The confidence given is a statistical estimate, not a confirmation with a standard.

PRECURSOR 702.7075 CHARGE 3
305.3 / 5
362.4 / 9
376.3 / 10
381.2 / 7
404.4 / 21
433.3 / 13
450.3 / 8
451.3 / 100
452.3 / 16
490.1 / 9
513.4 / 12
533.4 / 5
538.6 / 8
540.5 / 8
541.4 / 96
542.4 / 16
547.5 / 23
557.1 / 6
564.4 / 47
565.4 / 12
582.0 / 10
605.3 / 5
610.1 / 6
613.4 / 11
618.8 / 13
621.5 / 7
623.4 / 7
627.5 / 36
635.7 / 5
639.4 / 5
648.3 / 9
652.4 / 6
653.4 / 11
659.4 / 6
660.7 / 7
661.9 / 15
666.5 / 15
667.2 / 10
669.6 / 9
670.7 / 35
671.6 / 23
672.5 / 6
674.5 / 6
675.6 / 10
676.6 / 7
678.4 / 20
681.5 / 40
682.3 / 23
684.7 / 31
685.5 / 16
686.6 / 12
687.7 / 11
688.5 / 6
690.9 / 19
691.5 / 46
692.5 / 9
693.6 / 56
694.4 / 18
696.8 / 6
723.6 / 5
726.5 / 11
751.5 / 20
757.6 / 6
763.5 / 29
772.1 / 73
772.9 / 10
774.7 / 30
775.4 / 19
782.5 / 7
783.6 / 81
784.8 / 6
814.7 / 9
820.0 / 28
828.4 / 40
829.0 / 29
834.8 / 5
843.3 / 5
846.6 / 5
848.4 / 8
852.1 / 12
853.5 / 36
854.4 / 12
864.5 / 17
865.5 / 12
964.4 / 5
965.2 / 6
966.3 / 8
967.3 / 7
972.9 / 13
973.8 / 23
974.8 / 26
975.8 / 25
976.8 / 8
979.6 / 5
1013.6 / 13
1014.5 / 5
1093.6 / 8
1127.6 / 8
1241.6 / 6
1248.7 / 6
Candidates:
1) [TMTpro]-VHPLNNNC[Carbamidomethyl]C[Carbamidomethyl]EIK[TMTpro] 0.99
Elemental formula: C77[13C]14H150N22[15N]4O26S2; Error: -0.0 ppm; Share of listed intensity explained: 48%; Bond coverage: 10 of 11
Interpreted peaks: a1 or b4^2 = 376.3 | b1 = 404.4 | y1-18 or b5^2 = 433.3 | y1 = 451.3 | y1 13C = 452.3 | a2 = 513.4 | b2 = 541.4 | b2 13C = 542.4 | b7^2 = 547.5 | y2 = 564.4 | y2 13C = 565.4 | b8^2 = 627.5 | y8^2 = 678.4 | y3 = 693.6 | y3 13C = 694.4 | b4 = 751.5 | b10^2 = 772.1 | y10^2 = 783.6 | b11^2 = 828.4 | y11^2 = 852.1 | y4 = 853.5 | y4 13C = 854.4 | b6 = 979.6 | y5 = 1013.6 | y5 13C = 1014.5 | b7 = 1093.6 | y6 = 1127.6 | y7 = 1241.6

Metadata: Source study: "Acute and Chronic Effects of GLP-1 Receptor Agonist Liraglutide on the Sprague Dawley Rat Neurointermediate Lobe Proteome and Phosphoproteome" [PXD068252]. The sample was prepared from Rattus norvegicus. Sample conditions: material: neurointermediate lobe of pituitary; strain: Sprague Dawley; fraction: 10. Digestion was done with trypsin. Fragmentation: CID; instrument: Orbitrap Fusion Lumos. Fragment tolerance: 0.5 m/z.